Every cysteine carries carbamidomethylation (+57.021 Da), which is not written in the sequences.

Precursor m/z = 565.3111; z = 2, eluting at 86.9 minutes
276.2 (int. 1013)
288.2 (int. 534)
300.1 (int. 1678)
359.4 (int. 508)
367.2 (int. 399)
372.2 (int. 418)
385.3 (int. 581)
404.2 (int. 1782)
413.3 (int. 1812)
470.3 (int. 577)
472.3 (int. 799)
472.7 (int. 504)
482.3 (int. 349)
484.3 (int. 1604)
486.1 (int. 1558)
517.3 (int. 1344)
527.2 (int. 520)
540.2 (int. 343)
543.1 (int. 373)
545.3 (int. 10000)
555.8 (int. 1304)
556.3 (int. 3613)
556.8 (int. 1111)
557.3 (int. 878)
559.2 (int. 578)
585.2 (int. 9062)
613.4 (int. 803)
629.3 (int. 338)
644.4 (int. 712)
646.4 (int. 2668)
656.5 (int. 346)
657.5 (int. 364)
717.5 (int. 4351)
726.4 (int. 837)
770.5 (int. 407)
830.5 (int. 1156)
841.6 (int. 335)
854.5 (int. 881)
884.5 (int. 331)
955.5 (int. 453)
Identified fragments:
- y2+ +TR, 276.2
- y3+ +Q, 404.2
- y4+ +L, 517.3
- y5+ +E, 646.4
- y6+ +A, 717.5
- y6++, 359.4
- y7+ +L, 830.5
- y8++ +L, 472.3
- b3+ +ADL, 300.1
- b4+ +L, 413.3
- b5+ +A, 484.3
- b6+ +E, 613.4
- b7+ +L, 726.4
- b8+ +Q, 854.5
- b9+ +T, 955.5
- y5-NH3+, 629.3
- a4+, 385.3
- prec-H2O++, 556.3
Leading candidate: ADLLAELQTR, probability 99%
Elemental formula: C48H84N14O17; Error: -5.5 ppm; Share of listed intensity explained: 46%; Backbone bonds with an ion: 8 of 9; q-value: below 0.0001; From protein: CWF21 domain-containing protein (AB1Y20_021034, A0AB34JK63); Protein positions: 94-103; Neutral mass: 1128.608 Da; Residues whose order the peaks leave open: A1-D2

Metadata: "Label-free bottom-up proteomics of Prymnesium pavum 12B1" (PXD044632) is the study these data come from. Source species: Prymnesium parvum. Proteins were proteolysed with trypsin. Tandem mass spectra were obtained on Orbitrap Fusion by means of CID fragmentation. Fragments were measured at unit resolution, so match them within 0.5 m/z.